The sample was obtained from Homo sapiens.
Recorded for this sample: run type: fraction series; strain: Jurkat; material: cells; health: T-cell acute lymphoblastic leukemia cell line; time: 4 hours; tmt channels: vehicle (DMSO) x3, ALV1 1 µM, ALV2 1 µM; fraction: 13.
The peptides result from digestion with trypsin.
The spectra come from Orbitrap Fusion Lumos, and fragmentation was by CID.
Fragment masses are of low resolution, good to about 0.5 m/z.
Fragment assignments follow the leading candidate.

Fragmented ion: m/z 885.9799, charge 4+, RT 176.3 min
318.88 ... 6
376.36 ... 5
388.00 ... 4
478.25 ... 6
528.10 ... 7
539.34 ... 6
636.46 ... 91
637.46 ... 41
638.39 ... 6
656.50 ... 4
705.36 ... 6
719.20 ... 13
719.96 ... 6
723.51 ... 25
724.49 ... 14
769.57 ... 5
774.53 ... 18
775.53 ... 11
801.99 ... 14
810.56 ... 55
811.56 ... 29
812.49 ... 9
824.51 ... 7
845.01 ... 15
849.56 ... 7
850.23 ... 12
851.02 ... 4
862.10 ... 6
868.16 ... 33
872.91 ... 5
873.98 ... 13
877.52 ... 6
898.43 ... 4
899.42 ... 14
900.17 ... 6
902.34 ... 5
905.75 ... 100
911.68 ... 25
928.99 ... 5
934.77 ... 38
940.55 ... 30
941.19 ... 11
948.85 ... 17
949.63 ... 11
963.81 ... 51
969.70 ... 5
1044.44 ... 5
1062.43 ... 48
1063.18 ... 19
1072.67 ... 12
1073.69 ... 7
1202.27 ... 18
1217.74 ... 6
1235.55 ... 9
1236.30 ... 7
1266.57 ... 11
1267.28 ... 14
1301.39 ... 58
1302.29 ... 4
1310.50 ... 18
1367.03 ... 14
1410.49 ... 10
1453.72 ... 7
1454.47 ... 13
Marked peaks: 376.36 is y(1) +K(tmt), 539.34 is y(2) +Y, 636.46 is y(3) +P, 318.88 is y(3)++, 723.51 is y(4) +S, 810.56 is y(5) +S, 872.91 is y(14)++, 1044.44 is y(17)++ +NEV, 1235.55 is y(21)++, 656.50 is b(4), 769.57 is b(5) +L, 898.43 is b(6) +E, 1072.67 is b(8) +SS, 849.56 is b(14)++, 899.42 is b(15)++ +V, 948.85 is b(16)++ +V, 1062.43 is b(18)++ +QV, 1266.57 is b(22)++, 705.36 is y(4)-H2O, 637.46 is y(3) isotope, 724.49 is y(4) isotope, 811.56 is y(5) isotope, 1073.69 is b(8) isotope
Suggested sequence: (tmt)-LQQGLESSPATINEVVQVHAAESISSPYK(tmt)
Match probability: 0.90
Could also be: none close
PTMs: a TMT 6/10/11-plex tag on the N-terminus and a TMT 6/10/11-plex tag on K29
Elemental formula: C150[13C]8H256N38[15N]2O51
Calculated monoisotopic mass: 3539.8877 Da
Precursor mass error: +0.8 ppm
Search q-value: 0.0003
Protein: Zinc finger protein 217 (ZNF217, O75362)
Location: 188-216
Order not fixed by the main ion series: L1-G4, P9-I12, N13-E14, Q17-V18, H19-E22, S23-I24